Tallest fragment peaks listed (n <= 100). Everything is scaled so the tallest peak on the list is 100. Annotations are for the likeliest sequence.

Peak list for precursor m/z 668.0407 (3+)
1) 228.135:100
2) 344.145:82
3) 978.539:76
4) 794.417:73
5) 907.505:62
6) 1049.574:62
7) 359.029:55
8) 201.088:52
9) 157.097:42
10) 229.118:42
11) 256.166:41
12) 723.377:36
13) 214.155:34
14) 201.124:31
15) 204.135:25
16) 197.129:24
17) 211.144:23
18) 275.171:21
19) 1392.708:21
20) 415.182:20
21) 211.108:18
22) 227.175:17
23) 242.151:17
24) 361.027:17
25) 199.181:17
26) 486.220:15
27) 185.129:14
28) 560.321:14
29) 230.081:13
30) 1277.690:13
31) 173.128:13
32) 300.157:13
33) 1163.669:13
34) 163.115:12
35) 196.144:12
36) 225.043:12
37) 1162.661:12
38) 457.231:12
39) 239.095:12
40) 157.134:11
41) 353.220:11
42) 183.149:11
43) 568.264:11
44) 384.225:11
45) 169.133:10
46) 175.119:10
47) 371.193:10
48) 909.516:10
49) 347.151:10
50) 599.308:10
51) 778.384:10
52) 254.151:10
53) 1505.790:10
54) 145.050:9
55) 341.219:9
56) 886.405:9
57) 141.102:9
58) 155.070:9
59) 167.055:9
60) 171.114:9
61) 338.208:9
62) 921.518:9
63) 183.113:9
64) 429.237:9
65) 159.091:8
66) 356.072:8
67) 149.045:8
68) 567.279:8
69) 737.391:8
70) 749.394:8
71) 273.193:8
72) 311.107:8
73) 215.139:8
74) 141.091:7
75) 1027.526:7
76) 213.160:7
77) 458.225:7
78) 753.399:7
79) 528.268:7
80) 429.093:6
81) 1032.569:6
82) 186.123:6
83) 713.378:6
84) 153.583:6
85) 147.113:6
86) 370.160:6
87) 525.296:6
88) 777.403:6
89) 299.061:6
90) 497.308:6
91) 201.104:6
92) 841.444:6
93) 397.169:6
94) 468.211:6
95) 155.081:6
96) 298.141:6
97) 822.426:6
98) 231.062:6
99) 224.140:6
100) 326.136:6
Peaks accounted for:
* 157.097 = b2
* 186.123 = y1-H2O
* 204.135 = y1
* 256.166 = b3
* 275.171 = y2
* 300.157 = int DLA
* 341.219 = int VQI
* 344.145 = int LDD
* 371.193 = int DLAA
* 384.225 = b4
* 415.182 = int DDLA
* 457.231 = int ILDD
* 497.308 = b5
* 525.296 = y9^2+
* 560.321 = y4
* 723.377 = y5
* 753.399 = y13^2+
* 777.403 = y6-NH3
* 794.417 = y6
* 822.426 = b8-H2O
* 907.505 = y7
* 978.539 = y8
* 1049.574 = y9
* 1162.661 = y10
* 1163.669 = y10 isotope
* 1277.690 = y11
* 1392.708 = y12
* 1505.790 = y13
Proposed peptide: GVVQILDDLAALAYREAK[+57.0215]
Estimated probability: 75%
Neutral mass: 2001.100 Da

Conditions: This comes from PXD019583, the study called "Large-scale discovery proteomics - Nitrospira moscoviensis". Species sampled: Nitrospira moscoviensis. Conditions of this sample: strain: M-1; genome: NZ_CP011801.1; material: cells; medium: NOB mineral salts medium with nitrite; setting: membrane bioreactor, steady state; extract: membrane protein fraction (DDM solubilised). The peptides result from digestion with trypsin. The instrument used was Q Exactive.